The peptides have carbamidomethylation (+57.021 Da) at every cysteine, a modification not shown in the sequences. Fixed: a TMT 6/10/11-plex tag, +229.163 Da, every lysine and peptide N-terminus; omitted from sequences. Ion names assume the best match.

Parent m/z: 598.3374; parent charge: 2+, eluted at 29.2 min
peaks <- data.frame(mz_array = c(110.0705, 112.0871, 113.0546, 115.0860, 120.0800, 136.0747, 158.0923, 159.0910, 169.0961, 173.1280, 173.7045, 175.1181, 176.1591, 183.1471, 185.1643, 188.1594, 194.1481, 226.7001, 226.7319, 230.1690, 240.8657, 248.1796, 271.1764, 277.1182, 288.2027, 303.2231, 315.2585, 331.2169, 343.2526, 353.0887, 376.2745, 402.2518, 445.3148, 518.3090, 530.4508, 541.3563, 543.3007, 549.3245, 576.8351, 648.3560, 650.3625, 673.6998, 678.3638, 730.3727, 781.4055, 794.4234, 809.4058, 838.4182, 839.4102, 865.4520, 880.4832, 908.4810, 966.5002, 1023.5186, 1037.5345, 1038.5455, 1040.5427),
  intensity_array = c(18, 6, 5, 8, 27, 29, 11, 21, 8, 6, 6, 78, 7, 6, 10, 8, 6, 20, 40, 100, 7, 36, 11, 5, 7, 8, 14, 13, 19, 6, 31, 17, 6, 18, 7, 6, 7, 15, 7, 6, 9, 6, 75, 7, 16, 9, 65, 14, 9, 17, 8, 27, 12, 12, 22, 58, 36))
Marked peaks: 175.1181 y1; 288.2027 y2; 518.3090 y4; 794.4234 y6; 865.4520 y7; 331.2169 b1; 402.2518 b2; 549.3245 b3; 678.3638 b4; 809.4058 b5; 908.4810 b6; 158.0923 y1-NH3; 271.1764 y2-NH3; 303.2231 a1; 650.3625 a4; 781.4055 a5; 880.4832 a6; 112.0871 immonium R-NH3; 120.0800 immonium F; 230.1690 tag ion
Top candidate: TAFEMVIR - 0.99
Mods: only the fixed ones | Molecular formula: C51[13C]4H91N12[15N]O14S | Precursor mass error: -2.6 ppm | Bond coverage: 7 of 7 | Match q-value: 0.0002 | Neutral mass: 1194.660 Da

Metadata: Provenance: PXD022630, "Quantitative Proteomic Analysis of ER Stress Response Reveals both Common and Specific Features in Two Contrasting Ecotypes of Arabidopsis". The sample analysed here came from Arabidopsis thaliana. Sample conditions: material: whole seedlings. The proteins underwent trypsin digestion. Fragmentation was carried out by HCD, with Q Exactive as the instrument.